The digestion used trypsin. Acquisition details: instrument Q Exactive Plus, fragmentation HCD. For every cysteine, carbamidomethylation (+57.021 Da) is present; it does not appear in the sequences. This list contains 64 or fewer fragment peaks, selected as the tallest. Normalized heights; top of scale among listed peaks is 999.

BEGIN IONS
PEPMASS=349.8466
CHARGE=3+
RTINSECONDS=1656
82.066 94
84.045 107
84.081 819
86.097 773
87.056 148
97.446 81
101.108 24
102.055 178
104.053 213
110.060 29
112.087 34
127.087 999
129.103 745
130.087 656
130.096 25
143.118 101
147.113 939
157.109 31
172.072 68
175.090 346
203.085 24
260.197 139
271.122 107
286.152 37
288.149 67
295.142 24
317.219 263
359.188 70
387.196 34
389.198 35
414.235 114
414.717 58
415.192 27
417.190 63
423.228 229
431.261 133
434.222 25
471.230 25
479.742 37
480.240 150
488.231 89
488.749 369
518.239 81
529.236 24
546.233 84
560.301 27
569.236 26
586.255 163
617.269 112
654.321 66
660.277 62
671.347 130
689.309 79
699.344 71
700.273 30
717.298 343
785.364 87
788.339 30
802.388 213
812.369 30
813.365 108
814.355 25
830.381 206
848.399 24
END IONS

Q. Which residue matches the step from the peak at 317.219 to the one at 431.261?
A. They sit 114.042 apart, and that matches asparagine (N) (residue mass 114.043).

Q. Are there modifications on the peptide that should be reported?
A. No reportable modification.

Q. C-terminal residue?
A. Lysine [K].

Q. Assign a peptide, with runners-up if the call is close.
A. AMREENGLK
ID confidence: 99%
Next best: none found

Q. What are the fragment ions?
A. 147.113 y1, 260.197 y2, 317.219 y3, 431.261 y4, 560.301 y5, 423.228 y7(2+), 488.749 y8(2+), 203.085 b2, 359.188 b3, 488.231 b4, 617.269 b5, 788.339 b7, 129.103 y1-18, 130.087 y1-17, 414.235 y4-17, 414.717 y7-17(2+), 479.742 y8-18(2+), 480.240 y8-17(2+), 175.090 a2, 172.072 int(NG), 286.152 int(RE), 288.149 int(MR), 415.192 int(REE), 417.190 int(MRE), 529.236 int(REEN), 546.233 int(MREE), 84.045 imm(E-18), 84.081 imm(K-17), 86.097 imm(L/I), 87.056 imm(N), 101.108 imm(K), 102.055 imm(E), 104.053 imm(M), 112.087 imm(R-17)